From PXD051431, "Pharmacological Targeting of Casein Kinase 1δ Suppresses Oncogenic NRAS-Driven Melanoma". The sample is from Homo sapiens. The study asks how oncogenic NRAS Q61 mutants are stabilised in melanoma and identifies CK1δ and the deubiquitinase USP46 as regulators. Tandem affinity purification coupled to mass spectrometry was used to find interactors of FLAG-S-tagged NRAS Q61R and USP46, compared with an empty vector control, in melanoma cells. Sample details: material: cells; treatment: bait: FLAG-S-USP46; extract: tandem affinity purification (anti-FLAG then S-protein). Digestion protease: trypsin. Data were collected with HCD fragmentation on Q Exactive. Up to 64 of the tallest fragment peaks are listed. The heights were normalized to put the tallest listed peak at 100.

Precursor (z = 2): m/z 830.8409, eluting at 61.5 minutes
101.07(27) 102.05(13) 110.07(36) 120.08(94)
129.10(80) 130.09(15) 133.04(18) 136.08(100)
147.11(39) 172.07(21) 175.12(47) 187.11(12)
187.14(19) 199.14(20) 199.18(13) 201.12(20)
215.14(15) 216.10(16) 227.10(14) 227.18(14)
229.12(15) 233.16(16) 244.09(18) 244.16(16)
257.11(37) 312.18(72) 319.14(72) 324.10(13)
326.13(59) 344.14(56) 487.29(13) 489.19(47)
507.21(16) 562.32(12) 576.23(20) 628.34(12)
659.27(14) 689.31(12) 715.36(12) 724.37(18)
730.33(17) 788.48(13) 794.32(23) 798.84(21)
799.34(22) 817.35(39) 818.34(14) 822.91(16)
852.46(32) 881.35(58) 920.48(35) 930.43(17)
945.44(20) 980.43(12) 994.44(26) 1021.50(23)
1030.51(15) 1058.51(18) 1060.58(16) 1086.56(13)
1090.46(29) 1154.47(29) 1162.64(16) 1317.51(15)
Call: (+27.99)-DLSYC(+57.02)LSGM(+15.99)YDHR (85%); else something unlisted (15%)
Modified residues: formylation on the N-terminus, carbamidomethylation on C5 and oxidation on M9; Molecular formula: C69H101N19O25S2; Calculated monoisotopic mass: 1659.6657 Da; Error: +0.9 ppm; Intensity explained: 43%; Backbone bonds with an ion: 8 of 12; Protein: Heterogeneous nuclear ribonucleoprotein F (HNRNPF, P52597); Organism: Homo sapiens; Observed mass: 1659.667 Da
Assigned peaks:
101.07(27) [n/a] 102.05(13) [n/a] 110.07(36) [imm(H)] 120.08(94) [n/a]
129.10(80) [n/a] 130.09(15) [n/a] 133.04(18) [imm(C(cam))] 136.08(100) [imm(Y)]
147.11(39) [n/a] 172.07(21) [n/a] 175.12(47) [y1] 187.11(12) [n/a]
187.14(19) [n/a] 199.14(20) [n/a] 199.18(13) [n/a] 201.12(20) [n/a]
215.14(15) [n/a] 216.10(16) [n/a] 227.10(14) [n/a] 227.18(14) [n/a]
229.12(15) [a2] 233.16(16) [n/a] 244.09(18) [n/a] 244.16(16) [n/a]
257.11(37) [b2] 312.18(72) [y2] 319.14(72) [n/a] 324.10(13) [n/a]
326.13(59) [b3-H2O] 344.14(56) [b3] 487.29(13) [n/a] 489.19(47) [b4-H2O]
507.21(16) [b4] 562.32(12) [n/a] 576.23(20) [n/a] 628.34(12) [n/a]
659.27(14) [y10^2] 689.31(12) [n/a] 715.36(12) [n/a] 724.37(18) [n/a]
730.33(17) [y6-CH4SO] 788.48(13) [n/a] 794.32(23) [y6] 798.84(21) [n/a]
799.34(22) [n/a] 817.35(39) [y7-CH4SO] 818.34(14) [n/a] 822.91(16) [n/a]
852.46(32) [n/a] 881.35(58) [y7] 920.48(35) [n/a] 930.43(17) [n/a]
945.44(20) [n/a] 980.43(12) [n/a] 994.44(26) [y8] 1021.50(23) [n/a]
1030.51(15) [n/a] 1058.51(18) [n/a] 1060.58(16) [n/a] 1086.56(13) [n/a]
1090.46(29) [y9-CH4SO] 1154.47(29) [y9] 1162.64(16) [n/a] 1317.51(15) [n/a]